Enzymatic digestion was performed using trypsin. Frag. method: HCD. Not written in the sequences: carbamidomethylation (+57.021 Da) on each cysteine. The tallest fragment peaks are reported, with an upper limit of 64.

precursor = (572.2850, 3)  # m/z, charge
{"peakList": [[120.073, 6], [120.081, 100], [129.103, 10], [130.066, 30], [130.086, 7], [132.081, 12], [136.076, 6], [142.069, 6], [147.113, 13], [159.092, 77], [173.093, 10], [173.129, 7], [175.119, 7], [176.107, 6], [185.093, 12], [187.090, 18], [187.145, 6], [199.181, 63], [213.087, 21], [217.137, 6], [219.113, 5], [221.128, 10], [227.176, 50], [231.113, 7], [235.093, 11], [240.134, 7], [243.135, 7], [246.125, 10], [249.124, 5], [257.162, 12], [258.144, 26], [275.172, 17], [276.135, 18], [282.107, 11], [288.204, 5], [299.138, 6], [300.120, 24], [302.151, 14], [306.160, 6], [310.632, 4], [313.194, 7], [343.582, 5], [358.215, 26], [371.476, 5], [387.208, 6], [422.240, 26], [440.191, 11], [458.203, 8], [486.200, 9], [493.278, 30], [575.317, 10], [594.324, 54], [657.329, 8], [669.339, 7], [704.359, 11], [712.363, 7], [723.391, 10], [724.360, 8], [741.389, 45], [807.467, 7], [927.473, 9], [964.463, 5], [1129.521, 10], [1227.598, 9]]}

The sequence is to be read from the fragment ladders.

The neutral mass calculated from the precursor m/z 572.2850 and charge 3+ is 1713.833 Da.

y series, read from the C-terminus, beginning at water plus a proton (19.018):
y1 147.113: +128.095 = K
y2 275.172: +128.059 = Q
y3 422.240: +147.068 = F
y4 493.278: +71.038 = A
y5 594.324: +101.046 = T
y6 741.389: +147.065 = F
y7 927.473: +186.084 = W
y9 1129.521: +202.048 = a gap, perhaps D + S
End of the y ladder to MH+: 585.32 = an unassigned stretch

The b series is read from the N-terminus and starts from a proton (1.007):
b2 227.176: +226.169 = tentatively L/I + L/I
b3 358.215: +131.039 = M

The complement of y 1129.521 lies 228.11 from b 358.215: a gap, perhaps D + L/I, or E + V, or M + P

Partial sequence: [226.169]M[228.11][202.048]WFTAFQK.

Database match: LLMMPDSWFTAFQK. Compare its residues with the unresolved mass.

- LL: calculated 226.168, observed 226.169
- MP: calculated 228.093, observed 228.11
- DS: calculated 202.059, observed 202.048
The peptide's calculated mass is 1713.826 Da.

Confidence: firm
Fragment ions: 147.113 is y_1, 275.172 is y_2, 422.240 is y_3, 493.278 is y_4, 594.324 is y_5, 741.389 is y_6, 927.473 is y_7, 1129.521 is y_9, 227.176 is b_2, 358.215 is b_3, 129.103 is y_1-H2O, 130.086 is y_1-NH3, 257.162 is y_2-H2O, 258.144 is y_2-NH3, 724.360 is y_6-NH3, 199.181 is a_2, 173.093 is internal TA, 185.093 is internal PD-CO, 213.087 is internal PD, 219.113 is internal AF, 221.128 is internal FT-CO, 231.113 is internal FT-H2O, 249.124 is internal FT, 276.135 is internal FQ, 282.107 is internal PDS-H2O, 300.120 is internal PDS, 486.200 is internal PDSW, 120.081 is immonium F, 159.092 is immonium W